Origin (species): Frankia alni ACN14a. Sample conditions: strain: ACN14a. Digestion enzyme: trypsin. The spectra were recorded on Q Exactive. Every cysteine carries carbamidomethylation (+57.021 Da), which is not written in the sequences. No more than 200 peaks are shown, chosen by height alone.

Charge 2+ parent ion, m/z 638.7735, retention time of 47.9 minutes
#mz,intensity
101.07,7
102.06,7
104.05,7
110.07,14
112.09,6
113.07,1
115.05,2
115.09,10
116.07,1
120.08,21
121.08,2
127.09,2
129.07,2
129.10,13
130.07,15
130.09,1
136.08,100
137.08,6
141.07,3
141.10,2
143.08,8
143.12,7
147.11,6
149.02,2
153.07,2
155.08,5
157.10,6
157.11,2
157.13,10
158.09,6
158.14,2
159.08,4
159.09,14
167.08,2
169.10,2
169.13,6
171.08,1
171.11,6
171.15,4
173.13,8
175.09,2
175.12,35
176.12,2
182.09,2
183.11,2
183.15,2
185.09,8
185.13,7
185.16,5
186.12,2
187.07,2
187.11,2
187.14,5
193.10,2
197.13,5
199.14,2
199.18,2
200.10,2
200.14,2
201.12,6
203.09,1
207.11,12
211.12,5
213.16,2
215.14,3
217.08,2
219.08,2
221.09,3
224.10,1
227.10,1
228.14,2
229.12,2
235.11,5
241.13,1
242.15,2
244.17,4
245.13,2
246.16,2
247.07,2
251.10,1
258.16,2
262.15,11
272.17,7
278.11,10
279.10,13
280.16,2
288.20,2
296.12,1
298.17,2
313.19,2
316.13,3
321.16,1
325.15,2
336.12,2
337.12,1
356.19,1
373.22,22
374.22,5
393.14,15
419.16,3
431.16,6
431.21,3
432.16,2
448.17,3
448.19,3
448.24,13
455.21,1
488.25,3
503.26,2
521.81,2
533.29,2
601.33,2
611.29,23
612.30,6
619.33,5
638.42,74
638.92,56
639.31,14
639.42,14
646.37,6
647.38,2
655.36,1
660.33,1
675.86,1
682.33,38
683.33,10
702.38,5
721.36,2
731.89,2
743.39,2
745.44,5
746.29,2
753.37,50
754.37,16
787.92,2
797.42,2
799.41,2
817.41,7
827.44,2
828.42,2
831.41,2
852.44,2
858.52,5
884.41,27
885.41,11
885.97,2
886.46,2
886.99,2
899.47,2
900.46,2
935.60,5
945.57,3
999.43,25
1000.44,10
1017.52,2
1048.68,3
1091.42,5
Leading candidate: GGYDMAAYWSR - 0.99
Mods: none
Error: -1.4 ppm
Explained intensity: 46%
Bond coverage: 8 of 10
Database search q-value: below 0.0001
Source protein: Fatty acid-CoA racemase (FRAAL3537, Q0RJY0)
Residues the ladder does not order: Y8-W9
Peak identities:
immonium M 104.05
immonium R-NH3 112.09
b2 115.05
int AA-CO 115.09
immonium Y 136.08
immonium Y isotope 137.08
int AA 143.08
y1-H2O 157.11
y1-NH3 158.09
immonium W 159.09
int MA-CO 175.09
y1 175.12
y1 isotope 176.12
int GY-CO 193.10
int MA 203.09
int AY-CO 207.11
int DM-CO 219.08
int GY 221.09
int AY 235.11
y2-NH3 245.13
int DM 247.07
int YD-CO 251.10
y2 262.15
b3 278.11
int YD 279.10
int GYD 336.12
b4 393.14
y4 611.29
y4 isotope 612.30
y5 682.33
y5 isotope 683.33
y6 753.37
y6 isotope 754.37
y7 884.41
y7 isotope 885.41
y8 999.43
y8 isotope 1000.44